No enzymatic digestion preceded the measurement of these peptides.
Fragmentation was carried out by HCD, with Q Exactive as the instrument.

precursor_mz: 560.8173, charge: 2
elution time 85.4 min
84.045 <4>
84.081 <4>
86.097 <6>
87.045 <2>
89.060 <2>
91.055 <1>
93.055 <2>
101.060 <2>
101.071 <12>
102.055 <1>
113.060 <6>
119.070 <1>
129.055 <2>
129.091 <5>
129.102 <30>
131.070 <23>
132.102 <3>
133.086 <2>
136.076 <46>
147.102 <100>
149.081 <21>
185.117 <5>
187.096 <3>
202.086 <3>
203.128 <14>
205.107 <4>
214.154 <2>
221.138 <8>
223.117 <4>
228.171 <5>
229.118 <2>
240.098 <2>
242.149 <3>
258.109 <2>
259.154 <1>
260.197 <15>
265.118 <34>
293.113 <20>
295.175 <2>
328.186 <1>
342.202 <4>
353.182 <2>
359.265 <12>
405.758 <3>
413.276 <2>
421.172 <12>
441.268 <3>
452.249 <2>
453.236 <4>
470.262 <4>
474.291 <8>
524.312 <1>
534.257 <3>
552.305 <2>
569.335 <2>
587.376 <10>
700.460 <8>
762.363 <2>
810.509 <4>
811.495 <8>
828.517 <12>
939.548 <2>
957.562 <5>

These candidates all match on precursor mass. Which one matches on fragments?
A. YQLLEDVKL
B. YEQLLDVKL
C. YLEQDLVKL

Answer B: YEQLLDVKL.

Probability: 95%
Runners-up: YEQLLDVKI - 5%
Assignments (first sequence):
132.102: y1
260.197: y2
359.265: y3
474.291: y4
587.376: y5
700.460: y6
828.517: y7
957.562: y8
293.113: b2
421.172: b3
534.257: b4
762.363: b6
810.509: y7-H2O
811.495: y7-NH3
405.758: y7-H2O++
939.548: y8-H2O
265.118: a2
552.305: prec-NH3++
214.154: int. QL-CO
228.171: int. VK
229.118: int. LD
240.098: int. EQ-H2O
242.149: int. QL
258.109: int. EQ
328.186: int. LDV
342.202: int. LLD
441.268: int. LLDV
470.262: int. QLLD
84.045: imm. E-H2O
84.081: imm. K-NH3
86.097: imm. L/I
101.071: imm. Q
102.055: imm. E
136.076: imm. Y